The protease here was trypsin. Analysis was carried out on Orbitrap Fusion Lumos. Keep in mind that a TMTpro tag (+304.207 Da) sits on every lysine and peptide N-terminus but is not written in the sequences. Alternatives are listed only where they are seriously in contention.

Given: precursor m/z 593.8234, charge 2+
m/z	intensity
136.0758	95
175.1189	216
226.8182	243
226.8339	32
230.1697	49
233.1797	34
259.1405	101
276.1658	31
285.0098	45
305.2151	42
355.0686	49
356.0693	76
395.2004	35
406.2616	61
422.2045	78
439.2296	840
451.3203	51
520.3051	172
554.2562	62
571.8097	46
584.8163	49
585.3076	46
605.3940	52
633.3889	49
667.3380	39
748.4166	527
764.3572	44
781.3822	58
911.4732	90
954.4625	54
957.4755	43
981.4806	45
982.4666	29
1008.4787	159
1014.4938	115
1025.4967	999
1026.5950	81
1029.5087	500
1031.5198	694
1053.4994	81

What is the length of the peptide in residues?
Its length is 7 residues.

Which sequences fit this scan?
TNLDYTR (0.99)

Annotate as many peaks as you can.
y1: 175.1189
y2: 276.1658
y3: 439.2296
y4: 554.2562
y5: 667.3380
y6: 781.3822
b1: 406.2616
b2: 520.3051
b3: 633.3889
b4: 748.4166
b5: 911.4732
y2-NH3: 259.1405
y3-NH3: 422.2045
y6-NH3: 764.3572
a3: 605.3940
p-H2O++: 584.8163
p-NH3++: 585.3076
imm. Y: 136.0758
tag ion: 305.2151

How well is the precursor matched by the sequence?
Referenced to the computed m/z of 593.8230, the error is +0.7 ppm.